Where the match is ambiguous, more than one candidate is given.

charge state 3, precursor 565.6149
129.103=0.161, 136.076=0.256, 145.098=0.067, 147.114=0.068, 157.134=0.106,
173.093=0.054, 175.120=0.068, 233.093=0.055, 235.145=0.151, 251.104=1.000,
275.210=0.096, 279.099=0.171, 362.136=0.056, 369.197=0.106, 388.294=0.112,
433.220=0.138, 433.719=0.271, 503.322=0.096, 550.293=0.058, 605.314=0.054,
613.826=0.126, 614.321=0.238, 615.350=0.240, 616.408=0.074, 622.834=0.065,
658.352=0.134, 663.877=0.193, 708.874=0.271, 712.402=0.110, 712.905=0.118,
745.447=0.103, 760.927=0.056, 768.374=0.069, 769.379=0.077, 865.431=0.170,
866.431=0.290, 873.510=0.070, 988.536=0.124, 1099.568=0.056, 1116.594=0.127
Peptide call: DYTAQQDQELDIKK
How sure: 99%
Matched intensity: 61%; Protein: Cytoplasmic protein NCK2 (NCK2, O43639); Residues: 12-25; Neutral mass: 1693.823 Da
Fragment matches: {"y1": 147.114, "y2": 275.210, "y3": 388.294, "y4": 503.322, "y5": 616.408, "y6": 745.447, "y7": 873.510, "y8": 988.536, "y9": 1116.594, "y10^2+": 622.834, "y11^2+": 658.352, "y12^2+": 708.874, "b2": 279.099, "y1-H2O": 129.103, "y9-NH3": 1099.568, "y9-NH3^2+": 550.293, "y10-H2O^2+": 613.826, "y10-NH3^2+": 614.321, "b3-H2O": 362.136, "a2": 251.104, "int(TA-CO)": 145.098, "int(TA)": 173.093, "imm. Y": 136.076}

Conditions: The sample derives from Homo sapiens. How were the ions fragmented? By HCD.